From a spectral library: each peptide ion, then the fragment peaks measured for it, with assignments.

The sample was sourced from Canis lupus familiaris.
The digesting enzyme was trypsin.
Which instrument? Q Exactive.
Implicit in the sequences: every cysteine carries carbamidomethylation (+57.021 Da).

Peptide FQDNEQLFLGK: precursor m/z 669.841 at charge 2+
101.072 3 immonium Q
103.055 2
111.045 3
120.081 67 immonium F
129.066 2
129.103 9 y1-H2O
130.087 5 y1-NH3
133.086 6
136.076 7
147.113 3 y1
165.103 21
171.138 6
175.119 2
186.124 6 y2-H2O
199.169 100
204.135 16 y2
227.201 7
242.081 2
244.093 2
258.109 2
261.160 2
276.134 6 b2
317.218 9 y3
359.027 2
464.286 8 y4
470.154 2
487.175 2 int QDNE
577.369 2 y5
1063.529 6 y9
1155.269 2
Reliability: 99%

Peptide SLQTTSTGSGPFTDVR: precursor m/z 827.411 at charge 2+
101.071 67 immonium Q
122.531 18
173.129 77 a2
175.119 54 y1
185.092 28
186.123 30
201.123 31 b2
274.187 100 y2
500.494 20
791.402 24 y7
935.450 34 y9
1036.496 21 y10
1123.523 35 y11
1224.562 35 y12
1436.611 24
Reliability: 99%

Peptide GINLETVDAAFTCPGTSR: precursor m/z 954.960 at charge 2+
110.072 53
129.102 16
136.076 13
138.055 19
143.118 77 a2
159.092 22
171.113 24 b2
183.148 16
200.140 21 int IN-CO
211.144 25
228.134 20 int IN
282.463 13
285.156 100 b3
357.179 16
517.271 50 y5
627.308 13
677.297 17 y6
778.351 24 y7
822.373 20
925.410 60 y8
996.446 42 y9
1067.482 54 y10
1182.511 98 y11
1281.563 47 y12
1360.574 17
1371.720 19
1382.641 82 y13
1383.624 40
1511.648 44 y14
Reliability: 99%